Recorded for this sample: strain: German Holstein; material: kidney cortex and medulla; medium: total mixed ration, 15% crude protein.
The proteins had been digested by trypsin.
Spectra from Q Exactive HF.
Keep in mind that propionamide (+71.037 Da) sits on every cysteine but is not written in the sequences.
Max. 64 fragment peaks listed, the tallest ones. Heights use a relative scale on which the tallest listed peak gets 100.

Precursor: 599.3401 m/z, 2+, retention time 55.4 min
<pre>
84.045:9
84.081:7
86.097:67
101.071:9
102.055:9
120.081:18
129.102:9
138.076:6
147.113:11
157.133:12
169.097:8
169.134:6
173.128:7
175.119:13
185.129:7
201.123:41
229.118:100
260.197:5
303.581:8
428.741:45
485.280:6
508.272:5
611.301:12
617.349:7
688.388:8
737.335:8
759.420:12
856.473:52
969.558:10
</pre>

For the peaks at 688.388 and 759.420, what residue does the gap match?
Gap of 71.032 observed, consistent with residue mass 71.037 for alanine (A).

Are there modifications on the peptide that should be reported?
Modifications to report: none.

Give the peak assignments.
{"b2": 229.118, "L/I immonium": 86.097, "y8": 856.473, "y8++": 428.741, "a2": 201.123, "int PAAELE": 611.301, "y7": 759.420, "y1": 147.113, "y9": 969.558, "E immonium": 102.055, "y1-H2O": 129.102, "E-H2O immonium": 84.045, "y6": 688.388, "int PA": 169.097, "y5": 617.349, "K-NH3 immonium": 84.081, "y9++": 485.280}

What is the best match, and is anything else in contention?
VELPAAELEVK
Confidence: 99%

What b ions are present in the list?
b2.